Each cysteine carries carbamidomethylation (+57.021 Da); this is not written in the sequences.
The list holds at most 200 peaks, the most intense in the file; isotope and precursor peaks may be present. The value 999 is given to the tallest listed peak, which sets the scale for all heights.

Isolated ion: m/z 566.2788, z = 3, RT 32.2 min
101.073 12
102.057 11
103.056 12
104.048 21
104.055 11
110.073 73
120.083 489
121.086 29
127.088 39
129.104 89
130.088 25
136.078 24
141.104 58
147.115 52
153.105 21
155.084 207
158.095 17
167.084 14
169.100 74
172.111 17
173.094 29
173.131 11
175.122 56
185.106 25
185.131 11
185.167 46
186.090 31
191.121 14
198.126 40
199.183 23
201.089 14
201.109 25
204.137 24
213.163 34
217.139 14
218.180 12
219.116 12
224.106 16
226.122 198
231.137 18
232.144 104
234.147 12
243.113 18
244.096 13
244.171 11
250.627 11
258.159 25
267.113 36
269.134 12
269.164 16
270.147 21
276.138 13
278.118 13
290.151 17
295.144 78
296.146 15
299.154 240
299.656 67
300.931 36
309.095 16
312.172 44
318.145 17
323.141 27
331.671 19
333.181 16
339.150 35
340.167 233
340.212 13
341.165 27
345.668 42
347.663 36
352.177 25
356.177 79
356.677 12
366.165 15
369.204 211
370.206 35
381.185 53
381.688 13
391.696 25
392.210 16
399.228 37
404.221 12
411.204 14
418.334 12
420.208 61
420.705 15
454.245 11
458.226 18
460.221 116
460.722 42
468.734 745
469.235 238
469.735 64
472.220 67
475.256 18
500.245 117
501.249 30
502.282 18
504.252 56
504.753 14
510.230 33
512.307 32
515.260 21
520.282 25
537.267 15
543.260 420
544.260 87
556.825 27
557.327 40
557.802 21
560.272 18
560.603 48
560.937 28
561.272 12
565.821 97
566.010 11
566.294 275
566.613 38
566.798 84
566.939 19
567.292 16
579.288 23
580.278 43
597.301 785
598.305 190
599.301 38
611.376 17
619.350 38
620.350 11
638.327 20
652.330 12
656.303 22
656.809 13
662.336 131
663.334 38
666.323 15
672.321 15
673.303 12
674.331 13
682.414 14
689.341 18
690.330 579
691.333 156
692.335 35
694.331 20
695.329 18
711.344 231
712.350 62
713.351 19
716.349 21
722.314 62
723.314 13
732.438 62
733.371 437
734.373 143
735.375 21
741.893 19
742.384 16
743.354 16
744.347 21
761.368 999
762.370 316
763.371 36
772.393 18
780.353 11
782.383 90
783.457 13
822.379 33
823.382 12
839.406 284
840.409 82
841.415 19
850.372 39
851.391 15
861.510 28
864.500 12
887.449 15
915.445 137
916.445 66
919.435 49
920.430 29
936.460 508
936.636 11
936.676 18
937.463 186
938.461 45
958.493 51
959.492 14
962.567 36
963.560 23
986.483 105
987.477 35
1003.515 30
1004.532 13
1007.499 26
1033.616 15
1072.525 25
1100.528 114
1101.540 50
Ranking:
1. REGEAFAPGANPMHGR (99%)
Modifications: none | Formula: C71H109N25O22S | Precursor mass error: +14.5 ppm | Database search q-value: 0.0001 | Order not shown by the fragments: R1-E4
What each peak is:
| m/z | ion |
|---|---|
| 102.06 | Imm-E |
| 104.06 | Imm-M |
| 110.07 | Imm-H |
| 120.08 | Imm-F |
| 121.09 | Imm-F 13C |
| 127.09 | int(PG-CO) |
| 141.10 | int(AP-CO) |
| 155.08 | int(PG) |
| 158.10 | y1-NH3 |
| 169.10 | int(AP) |
| 173.09 | int(EA-CO) |
| 175.12 | y1 |
| 185.11 | y3++ |
| 186.09 | int(AN) |
| 191.12 | int(AF-CO) |
| 201.09 | int(EA) |
| 219.12 | int(AF) |
| 226.12 | int(APG) |
| 232.14 | y2 |
| 243.11 | int(GAN) |
| 250.63 | y4++ |
| 258.16 | a2 |
| 299.15 | y5++ |
| 299.66 | y5++ 13C |
| 340.17 | int(PGAN) |
| 345.67 | b6++ |
| 347.66 | y6-NH3++ |
| 352.18 | y3-NH3 |
| 356.18 | y6++ |
| 356.68 | y6++ 13C |
| 366.17 | int(PMH) |
| 369.20 | y3 |
| 370.21 | y3 13C |
| 381.19 | b7++ |
| 381.69 | b7++ 13C |
| 391.70 | y7++ |
| 420.21 | y8++ |
| 420.71 | y8++ 13C |
| 458.23 | b9++ |
| 460.22 | y9-NH3++ |
| 460.72 | y9-NH3++ 13C |
| 468.73 | y9++ |
| 469.24 | y9++ 13C |
| 469.74 | y9++ 13C2 |
| 472.22 | b4 |
| 500.25 | y4 |
| 501.25 | y4 13C |
| 504.25 | y10++ |
| 504.75 | y10++ 13C |
| 543.26 | b5 |
| 544.26 | b5 13C |
| 560.27 | precursor-H2O+++ |
| 560.60 | precursor-NH3+++ |
| 560.94 | precursor-NH3+++ 13C |
| 561.27 | precursor-NH3+++ 13C2 |
| 580.28 | y5-NH3 |
| 597.30 | y5 |
| 598.31 | y5 13C |
| 599.30 | b12++ |
| 656.30 | b13-NH3++ |
| 656.81 | b13-NH3++ 13C |
| 662.34 | a6 |
| 663.33 | a6 13C |
| 672.32 | b6-H2O |
| 673.30 | b6-NH3 |
| 690.33 | b6 |
| 691.33 | b6 13C |
| 692.34 | b6 13C2 |
| 711.34 | y6 |
| 712.35 | y6 13C |
| 713.35 | y6 13C2 |
| 733.37 | a7 |
| 734.37 | a7 13C |
| 735.38 | a7 13C2 |
| 743.35 | b7-H2O |
| 744.35 | b7-NH3 |
| 761.37 | b7 |
| 762.37 | b7 13C |
| 763.37 | b7 13C2 |
| 782.38 | y7 |
| 822.38 | y8-NH3 |
| 823.38 | y8-NH3 13C |
| 839.41 | y8 |
| 840.41 | y8 13C |
| 841.42 | y8 13C2 |
| 887.45 | a9 |
| 915.45 | b9 |
| 916.45 | b9 13C |
| 919.44 | y9-NH3 |
| 936.46 | y9 |
| 937.46 | y9 13C |
| 938.46 | y9 13C2 |
| 958.49 | a10 |
| 959.49 | a10 13C |
| 986.48 | b10 |
| 1007.50 | y10 |
| 1072.53 | a11 |
| 1100.53 | b11 |
| 1101.54 | b11 13C |

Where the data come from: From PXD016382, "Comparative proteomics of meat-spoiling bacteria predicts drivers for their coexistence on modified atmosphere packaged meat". Experimental condition: material: bacterial cells; medium: meat simulation medium; time: exponential growth phase. The enzyme used for digestion was trypsin. Instrument used: Q Exactive HF-X. Fragmentation used: HCD.